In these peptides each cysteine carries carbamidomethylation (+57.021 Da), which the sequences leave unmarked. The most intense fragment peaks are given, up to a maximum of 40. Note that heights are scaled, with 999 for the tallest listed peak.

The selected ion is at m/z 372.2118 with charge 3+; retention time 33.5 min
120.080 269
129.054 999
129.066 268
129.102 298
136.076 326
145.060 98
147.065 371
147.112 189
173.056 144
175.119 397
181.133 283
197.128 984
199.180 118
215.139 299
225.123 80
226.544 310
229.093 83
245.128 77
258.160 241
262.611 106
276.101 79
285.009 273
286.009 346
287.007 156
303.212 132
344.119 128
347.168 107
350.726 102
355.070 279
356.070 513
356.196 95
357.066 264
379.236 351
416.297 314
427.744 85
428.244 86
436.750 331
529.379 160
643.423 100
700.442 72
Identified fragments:
y1 +R 175.119
y2 +K 303.212
y3 +L 416.297
y4 +I 529.379
y5 +N 643.423
y6 +G 700.442
y6(2+) 350.726
y7(2+) +G 379.236
y8(2+) +D 436.750
y8-18(2+) 427.744
b2-18 225.123
a2 215.139
internal-GGN 229.093
internal-DGGN 344.119
y8-18(2+) isotope 428.244
Peptide matches:
* EIDGGNILKR	0.99
Explained intensity: 27%
Bond coverage: 8 of 9
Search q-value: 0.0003
Protein match: Cupin domain-containing protein (CBS1_03765, A0AAE5XAE0)
Location: 13-22
Cleavage: one end was not made by the enzyme
Stretches of unproven order: E1-I2

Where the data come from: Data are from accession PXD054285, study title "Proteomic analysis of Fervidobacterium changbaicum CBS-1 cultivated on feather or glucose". Sample species: Fervidobacterium changbaicum. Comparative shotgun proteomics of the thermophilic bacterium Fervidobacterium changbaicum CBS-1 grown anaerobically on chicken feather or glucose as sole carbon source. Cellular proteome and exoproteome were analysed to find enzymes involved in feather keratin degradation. Sample details: strain: CBS-1; genome: CP026721. Digestion of the proteins employed trypsin. Note that the instrument was Orbitrap Exploris 480.